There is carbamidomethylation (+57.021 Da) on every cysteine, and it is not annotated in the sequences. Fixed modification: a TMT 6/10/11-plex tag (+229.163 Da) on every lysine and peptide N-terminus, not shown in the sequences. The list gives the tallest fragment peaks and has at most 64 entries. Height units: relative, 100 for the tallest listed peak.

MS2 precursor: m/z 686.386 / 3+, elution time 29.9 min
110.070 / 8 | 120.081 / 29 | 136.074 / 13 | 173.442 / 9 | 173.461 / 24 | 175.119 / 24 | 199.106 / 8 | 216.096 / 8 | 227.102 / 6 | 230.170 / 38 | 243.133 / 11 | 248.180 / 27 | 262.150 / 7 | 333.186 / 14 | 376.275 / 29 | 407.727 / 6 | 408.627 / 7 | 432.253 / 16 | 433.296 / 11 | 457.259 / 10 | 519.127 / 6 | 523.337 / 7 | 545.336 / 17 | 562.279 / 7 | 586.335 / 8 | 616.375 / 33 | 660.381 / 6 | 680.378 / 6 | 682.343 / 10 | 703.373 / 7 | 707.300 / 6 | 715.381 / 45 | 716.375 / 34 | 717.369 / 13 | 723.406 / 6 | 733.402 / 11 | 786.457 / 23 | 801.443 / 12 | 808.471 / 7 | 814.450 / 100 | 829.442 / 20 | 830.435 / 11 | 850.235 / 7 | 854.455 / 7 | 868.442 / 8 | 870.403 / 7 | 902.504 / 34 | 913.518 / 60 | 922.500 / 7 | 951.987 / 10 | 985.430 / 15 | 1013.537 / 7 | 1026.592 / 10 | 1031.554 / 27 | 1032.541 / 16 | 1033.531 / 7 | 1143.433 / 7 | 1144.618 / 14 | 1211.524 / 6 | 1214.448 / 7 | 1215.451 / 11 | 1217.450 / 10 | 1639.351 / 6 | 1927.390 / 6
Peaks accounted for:
mz,ion
175.119,y1
216.096,int(SQ)
230.170,whole tag
243.133,int(IE)
262.150,y2
333.186,y3
432.253,y4
545.336,y5
616.375,y6
680.378,prec-H2O+++
715.381,b5
786.457,a6
814.450,b6
902.504,y9
913.518,b7
1013.537,y10-H2O
1026.592,b8
1031.554,y10
1144.618,y11
Peptide call: EIEGGVVLESQAALVASR
Certainty: 99%
Alternatives: none in contention
Modifications: only the fixed ones
Formula: C86[13C]4H154N23[15N]O30
Calculated mass: 2056.1367 Da
Matched intensity: 50%
Precursor neutral mass: 2056.136 Da

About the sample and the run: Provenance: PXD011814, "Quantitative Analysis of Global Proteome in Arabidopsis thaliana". Sample origin: Arabidopsis thaliana. The sample: material: seedling. The sample was digested using trypsin. Instrument and fragmentation method: Q Exactive, HCD.